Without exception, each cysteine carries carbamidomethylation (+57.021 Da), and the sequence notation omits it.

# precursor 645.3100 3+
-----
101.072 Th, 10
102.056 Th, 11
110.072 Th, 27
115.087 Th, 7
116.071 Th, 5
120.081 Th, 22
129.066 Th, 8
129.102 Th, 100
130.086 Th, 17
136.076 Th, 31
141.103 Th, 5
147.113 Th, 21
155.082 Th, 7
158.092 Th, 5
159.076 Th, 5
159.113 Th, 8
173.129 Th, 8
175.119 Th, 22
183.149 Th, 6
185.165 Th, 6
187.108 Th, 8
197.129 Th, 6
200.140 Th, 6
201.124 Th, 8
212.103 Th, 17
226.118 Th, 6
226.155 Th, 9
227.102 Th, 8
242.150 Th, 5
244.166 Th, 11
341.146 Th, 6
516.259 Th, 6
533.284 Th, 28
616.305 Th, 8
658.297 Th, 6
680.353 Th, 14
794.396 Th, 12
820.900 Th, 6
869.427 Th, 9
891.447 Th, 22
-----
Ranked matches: {"KSANNTPENSPNFPNFR": "highly likely"}
Molecular formula: C83H124N26O28
Explained intensity: 29%
Protein match: Bromodomain adjacent to zinc finger domain protein 1A (BAZ1A, Q9NRL2)
Precursor neutral mass: 1932.908 Da
Marked peaks:
mz,ion
175.119,y1
533.284,y4
680.353,y5
794.396,y6
891.447,y7
616.305,b6
158.092,y1-NH3
516.259,y4-NH3
341.146,int(PEN)
102.056,imm. E
120.081,imm. F

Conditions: The sample was obtained from Homo sapiens. Peptides were produced with trypsin as the protease. MS/MS fragmentation: HCD.